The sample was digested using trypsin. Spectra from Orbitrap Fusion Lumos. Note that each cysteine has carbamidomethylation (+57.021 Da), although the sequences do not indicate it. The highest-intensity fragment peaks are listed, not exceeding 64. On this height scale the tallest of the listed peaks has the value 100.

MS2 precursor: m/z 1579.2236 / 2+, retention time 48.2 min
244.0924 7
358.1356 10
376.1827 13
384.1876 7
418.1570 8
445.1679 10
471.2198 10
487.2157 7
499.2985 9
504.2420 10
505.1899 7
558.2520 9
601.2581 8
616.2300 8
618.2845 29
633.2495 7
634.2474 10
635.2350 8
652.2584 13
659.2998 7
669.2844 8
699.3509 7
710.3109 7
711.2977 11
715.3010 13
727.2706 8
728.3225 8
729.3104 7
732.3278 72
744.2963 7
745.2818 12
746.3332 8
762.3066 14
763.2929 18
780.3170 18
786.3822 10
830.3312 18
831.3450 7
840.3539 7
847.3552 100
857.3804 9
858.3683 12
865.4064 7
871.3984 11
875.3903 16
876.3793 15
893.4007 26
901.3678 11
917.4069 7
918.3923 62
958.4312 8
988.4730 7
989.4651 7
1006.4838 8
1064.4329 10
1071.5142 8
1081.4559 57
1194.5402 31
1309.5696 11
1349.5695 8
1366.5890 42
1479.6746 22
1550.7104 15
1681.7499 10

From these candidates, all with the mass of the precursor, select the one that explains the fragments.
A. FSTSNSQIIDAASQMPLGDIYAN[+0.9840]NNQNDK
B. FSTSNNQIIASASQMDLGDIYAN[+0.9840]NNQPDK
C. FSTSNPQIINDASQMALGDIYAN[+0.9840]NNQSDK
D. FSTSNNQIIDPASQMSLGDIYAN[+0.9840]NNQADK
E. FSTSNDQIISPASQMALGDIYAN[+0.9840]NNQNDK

Answer: E

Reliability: 95%
Ions assigned: 376.1827 y3, 504.2420 y4, 618.2845 y5, 732.3278 y6, 847.3552 y7, 918.3923 y8, 1081.4559 y9, 1194.5402 y10, 1309.5696 y11, 1366.5890 y12, 1479.6746 y13, 1550.7104 y14, 1681.7499 y15, 652.2584 b6, 780.3170 b7, 893.4007 b8, 1006.4838 b9, 487.2157 y4-17, 601.2581 y5-17, 715.3010 y6-17, 830.3312 y7-17, 901.3678 y8-17, 1064.4329 y9-17, 1349.5695 y12-17, 634.2474 b6-18, 635.2350 b6-17, 762.3066 b7-18, 763.2929 b7-17, 875.3903 b8-18, 876.3793 b8-17, 988.4730 b9-18, 989.4651 b9-17, 865.4064 a8, 244.0924 int(DQ), 358.1356 int(NDQ), 384.1876 int(PASQ), 418.1570 int(TSND), 445.1679 int(SNDQ), 471.2198 int(NDQI)